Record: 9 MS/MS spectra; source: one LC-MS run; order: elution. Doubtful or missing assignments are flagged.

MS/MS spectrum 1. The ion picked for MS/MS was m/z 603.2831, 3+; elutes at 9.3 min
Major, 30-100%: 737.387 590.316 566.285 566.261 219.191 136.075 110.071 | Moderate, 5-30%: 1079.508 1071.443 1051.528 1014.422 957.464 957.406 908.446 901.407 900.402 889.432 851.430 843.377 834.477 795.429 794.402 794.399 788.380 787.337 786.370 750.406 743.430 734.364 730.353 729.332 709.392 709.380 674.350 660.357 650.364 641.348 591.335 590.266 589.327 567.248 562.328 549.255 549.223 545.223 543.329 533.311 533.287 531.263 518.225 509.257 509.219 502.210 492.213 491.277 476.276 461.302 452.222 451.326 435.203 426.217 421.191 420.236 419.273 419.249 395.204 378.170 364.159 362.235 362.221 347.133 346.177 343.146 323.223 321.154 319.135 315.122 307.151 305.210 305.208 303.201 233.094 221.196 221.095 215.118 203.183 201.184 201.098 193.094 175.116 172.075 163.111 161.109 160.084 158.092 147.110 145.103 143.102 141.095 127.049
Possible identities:
1) (itraq8)-GGGGGFGGGGGGYGGGGYR, confident
Fragment assignments: 136.075: imm. Y; 158.092: y1-NH3; 175.116: y1; 305.210: cleaved tag; 321.154: y2-NH3; 362.235: b1; 378.170: y3-NH3; 395.204: y3; 419.249: b2; 435.203: y4-NH3; 452.222: y4; 476.276: b3; 492.213: y5-NH3; 509.257: y5; 533.287: b4; 566.261: y6; 590.316: b5; 709.392: a6; 729.332: y7; 737.387: b6; 794.402: b7; 843.377: y9; 851.430: b8; 900.402: y10; 908.446: b9; 957.406: y11; 1014.422: y12; 1071.443: y13; 1079.508: b12

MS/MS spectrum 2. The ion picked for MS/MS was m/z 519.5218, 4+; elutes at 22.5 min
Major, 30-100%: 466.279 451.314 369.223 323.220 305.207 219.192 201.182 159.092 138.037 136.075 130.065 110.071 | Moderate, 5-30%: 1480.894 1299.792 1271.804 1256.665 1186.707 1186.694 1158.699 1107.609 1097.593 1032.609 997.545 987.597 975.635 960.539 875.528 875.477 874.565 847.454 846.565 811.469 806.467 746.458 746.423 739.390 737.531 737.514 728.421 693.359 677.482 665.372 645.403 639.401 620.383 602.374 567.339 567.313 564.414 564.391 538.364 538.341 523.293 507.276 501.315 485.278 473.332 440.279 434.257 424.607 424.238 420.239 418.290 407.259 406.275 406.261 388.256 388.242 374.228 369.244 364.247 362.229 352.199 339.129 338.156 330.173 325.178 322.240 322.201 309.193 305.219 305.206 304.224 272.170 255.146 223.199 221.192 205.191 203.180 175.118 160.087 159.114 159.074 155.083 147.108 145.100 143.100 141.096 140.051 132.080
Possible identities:
1) (itraq8)-TLTWSVADASGDTPPPR, probable
Fragment assignments: 159.092: imm. W; 175.118: y1; 255.146: y2-NH3; 272.170: y2; 352.199: y3-NH3; 369.223: y3; 406.261: b1; 466.279: y4; 602.374: b3-H2O; 620.383: b3; 806.467: b4

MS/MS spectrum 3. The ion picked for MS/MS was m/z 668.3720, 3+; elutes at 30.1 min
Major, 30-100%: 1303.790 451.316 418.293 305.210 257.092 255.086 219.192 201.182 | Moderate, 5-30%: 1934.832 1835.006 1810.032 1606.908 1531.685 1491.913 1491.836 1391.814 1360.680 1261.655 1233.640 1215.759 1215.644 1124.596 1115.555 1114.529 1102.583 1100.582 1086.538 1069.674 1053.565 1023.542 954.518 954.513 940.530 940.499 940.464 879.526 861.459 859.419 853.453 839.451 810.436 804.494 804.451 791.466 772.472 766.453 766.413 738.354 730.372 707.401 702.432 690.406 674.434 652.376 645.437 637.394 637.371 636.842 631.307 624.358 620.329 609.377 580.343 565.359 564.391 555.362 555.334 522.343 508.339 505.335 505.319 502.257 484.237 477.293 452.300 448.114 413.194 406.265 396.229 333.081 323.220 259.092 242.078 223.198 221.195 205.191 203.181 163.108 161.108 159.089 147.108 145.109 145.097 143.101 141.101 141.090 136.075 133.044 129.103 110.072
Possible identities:
1) (itraq8)-TVFC(cam)QIALDEAK(itraq8), probable
Fragment assignments: 133.044: imm. C(cam); 406.265: b1; 451.316: y1; 505.335: b2; 766.413: y4; 879.526: y5; 940.499: b5; 1053.565: b6; 1124.596: b7

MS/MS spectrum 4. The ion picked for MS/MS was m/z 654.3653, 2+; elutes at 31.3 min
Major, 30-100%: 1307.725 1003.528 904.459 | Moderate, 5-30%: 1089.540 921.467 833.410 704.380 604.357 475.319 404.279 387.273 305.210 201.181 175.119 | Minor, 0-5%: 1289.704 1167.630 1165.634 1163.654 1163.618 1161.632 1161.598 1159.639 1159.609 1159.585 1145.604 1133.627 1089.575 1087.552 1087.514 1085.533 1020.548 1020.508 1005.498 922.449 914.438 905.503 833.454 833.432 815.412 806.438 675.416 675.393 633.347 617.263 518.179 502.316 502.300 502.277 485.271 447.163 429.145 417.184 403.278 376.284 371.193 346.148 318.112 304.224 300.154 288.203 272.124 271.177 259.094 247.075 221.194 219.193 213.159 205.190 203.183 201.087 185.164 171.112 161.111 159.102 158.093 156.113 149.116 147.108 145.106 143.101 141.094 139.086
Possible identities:
1) (itraq8)-VAEAMDVLR, confident
Fragment assignments: 158.093: y1-NH3; 175.119: y1; 271.177: y2-NH3; 272.124: internal AEA; 288.203: y2; 318.112: internal AMD; 376.284: a1; 387.273: y3; 404.279: b1; 417.184: internal AMDV; 475.319: b2; 485.271: y4-NH3; 502.300: y4; 604.357: b3; 633.347: y5; 675.393: b4; 704.380: y6; 806.438: b5; 815.412: y7-H2O; 833.410: y7; 904.459: y8; 921.467: b6; 1020.548: b7; 1133.627: b8; 1307.725: p

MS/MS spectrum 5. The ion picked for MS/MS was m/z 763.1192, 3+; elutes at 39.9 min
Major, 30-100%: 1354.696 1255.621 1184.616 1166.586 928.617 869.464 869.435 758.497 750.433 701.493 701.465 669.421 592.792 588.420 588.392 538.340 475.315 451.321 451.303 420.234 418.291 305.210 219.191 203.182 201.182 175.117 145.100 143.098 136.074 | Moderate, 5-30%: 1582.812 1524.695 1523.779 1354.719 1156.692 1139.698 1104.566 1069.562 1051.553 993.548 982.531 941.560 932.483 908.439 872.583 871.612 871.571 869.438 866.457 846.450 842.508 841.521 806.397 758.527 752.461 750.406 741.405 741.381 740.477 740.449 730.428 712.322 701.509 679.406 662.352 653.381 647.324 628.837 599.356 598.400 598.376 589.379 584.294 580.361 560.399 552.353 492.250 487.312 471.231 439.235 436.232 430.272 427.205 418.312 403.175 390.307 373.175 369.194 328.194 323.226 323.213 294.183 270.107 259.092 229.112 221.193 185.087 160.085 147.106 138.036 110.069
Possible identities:
1) (itraq8)-IGLIGLGQTTSTTAAFK(itraq8), confident
Fragment assignments: 305.210: cleaved tag; 390.307: a1; 418.291: b1; 451.321: y1; 475.315: b2; 560.399: a3; 588.392: b3; 598.376: y2; 669.421: y3; 701.493: b4; 740.449: y4; 758.497: b5; 841.521: y5; 871.571: b6; 928.617: b7; 1139.698: b9-H2O

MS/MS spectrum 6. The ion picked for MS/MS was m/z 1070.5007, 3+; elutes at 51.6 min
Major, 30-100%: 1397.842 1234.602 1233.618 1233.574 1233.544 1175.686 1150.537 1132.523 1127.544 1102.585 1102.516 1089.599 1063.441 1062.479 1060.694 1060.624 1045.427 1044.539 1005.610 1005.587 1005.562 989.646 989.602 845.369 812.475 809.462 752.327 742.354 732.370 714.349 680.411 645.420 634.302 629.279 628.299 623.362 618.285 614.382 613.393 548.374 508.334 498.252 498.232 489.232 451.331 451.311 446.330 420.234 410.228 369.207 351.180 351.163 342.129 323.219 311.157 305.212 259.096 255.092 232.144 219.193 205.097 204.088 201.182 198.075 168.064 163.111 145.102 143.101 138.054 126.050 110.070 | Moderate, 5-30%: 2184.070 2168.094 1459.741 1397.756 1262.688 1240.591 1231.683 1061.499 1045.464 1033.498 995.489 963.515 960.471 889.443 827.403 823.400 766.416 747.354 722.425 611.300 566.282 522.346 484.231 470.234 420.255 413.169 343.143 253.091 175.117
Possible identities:
1) (itraq8)-GFGFVTMSSETDMNDAIAALDGQSLDGR, possible
Fragment assignments: 175.117: y1; 232.144: y2; 305.212: cleaved tag; 714.349: y7-H2O; 732.370: y7; 812.475: b5; 960.471: y9; 1044.539: b7

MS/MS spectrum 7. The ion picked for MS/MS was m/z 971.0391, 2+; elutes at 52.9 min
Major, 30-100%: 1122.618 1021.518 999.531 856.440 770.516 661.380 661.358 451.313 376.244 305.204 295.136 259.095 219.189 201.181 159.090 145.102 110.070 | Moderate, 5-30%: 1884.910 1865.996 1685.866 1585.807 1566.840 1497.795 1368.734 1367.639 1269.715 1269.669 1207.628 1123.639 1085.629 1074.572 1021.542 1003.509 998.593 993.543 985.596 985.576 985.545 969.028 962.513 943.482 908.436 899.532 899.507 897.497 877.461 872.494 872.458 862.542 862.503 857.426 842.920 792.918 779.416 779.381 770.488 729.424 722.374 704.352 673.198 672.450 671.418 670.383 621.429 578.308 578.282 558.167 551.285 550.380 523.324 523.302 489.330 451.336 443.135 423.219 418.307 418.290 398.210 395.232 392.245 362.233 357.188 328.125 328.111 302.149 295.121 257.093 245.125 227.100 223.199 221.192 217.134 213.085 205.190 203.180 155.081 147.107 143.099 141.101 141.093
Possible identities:
1) (itraq8)-AFFADFATAMIK(itraq8), probable
Fragment assignments: 376.244: b1; 451.313: y1; 523.324: b2; 670.383: b3; 856.440: b5; 962.513: p-NH3++; 1003.509: b6; 1074.572: b7; 1085.629: y7

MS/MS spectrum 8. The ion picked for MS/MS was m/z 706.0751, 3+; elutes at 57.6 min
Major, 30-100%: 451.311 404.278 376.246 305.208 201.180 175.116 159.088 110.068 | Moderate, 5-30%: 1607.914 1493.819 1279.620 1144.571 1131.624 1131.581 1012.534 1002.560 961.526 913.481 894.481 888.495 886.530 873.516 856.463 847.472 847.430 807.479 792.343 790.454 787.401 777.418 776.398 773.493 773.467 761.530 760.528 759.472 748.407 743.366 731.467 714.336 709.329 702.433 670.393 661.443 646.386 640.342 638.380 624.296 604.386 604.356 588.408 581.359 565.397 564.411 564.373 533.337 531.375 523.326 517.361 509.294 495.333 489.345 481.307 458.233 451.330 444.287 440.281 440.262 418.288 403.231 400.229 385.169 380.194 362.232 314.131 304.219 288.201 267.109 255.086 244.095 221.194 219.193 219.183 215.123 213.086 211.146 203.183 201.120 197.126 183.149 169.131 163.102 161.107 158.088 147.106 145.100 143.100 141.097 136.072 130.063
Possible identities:
1) (itraq8)-VIQQLVENEIAMGVLR, probable
Fragment assignments: 158.088: y1-NH3; 175.116: y1; 288.201: y2; 305.208: cleaved tag; 404.278: b1; 444.287: y4; 517.361: b2; 773.493: b4; 888.495: y8; 1131.581: y10

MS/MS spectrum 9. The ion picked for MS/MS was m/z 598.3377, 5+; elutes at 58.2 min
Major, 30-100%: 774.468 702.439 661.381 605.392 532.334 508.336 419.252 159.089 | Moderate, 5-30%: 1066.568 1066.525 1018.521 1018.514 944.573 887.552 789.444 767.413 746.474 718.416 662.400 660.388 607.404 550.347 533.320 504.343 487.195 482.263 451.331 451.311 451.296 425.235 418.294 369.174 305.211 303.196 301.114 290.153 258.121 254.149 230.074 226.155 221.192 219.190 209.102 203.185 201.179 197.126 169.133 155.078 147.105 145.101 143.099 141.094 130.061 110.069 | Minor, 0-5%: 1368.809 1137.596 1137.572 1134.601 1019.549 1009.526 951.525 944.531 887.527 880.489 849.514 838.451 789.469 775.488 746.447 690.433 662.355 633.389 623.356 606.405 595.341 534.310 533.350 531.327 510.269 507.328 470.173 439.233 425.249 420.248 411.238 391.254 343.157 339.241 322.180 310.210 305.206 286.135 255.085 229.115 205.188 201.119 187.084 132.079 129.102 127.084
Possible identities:
1) (itraq8)-NIWANDLAGSLSTLHALEGIVGK(itraq8), probable
Fragment assignments: 110.069: imm. H; 159.089: imm. W; 301.114: internal AND; 305.211: cleaved tag; 343.157: internal NDL; 391.254: a1; 419.252: b1; 451.311: y1; 504.343: a2; 508.336: y2; 532.334: b2; 607.404: y3; 662.400: y10-NH3++; 718.416: b3; 789.444: b4; 1018.521: b6; 1134.601: b19++

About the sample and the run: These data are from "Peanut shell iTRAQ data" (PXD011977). Sample source (organism): Arachis hypogaea. Conditions of this sample: run type: fraction series; material: shell; extract: high-pH reversed-phase peptide fraction; itraq channels: mixed treatment conditions. The protein sample was treated with trypsin for digestion. MS instrument: TripleTOF 5600.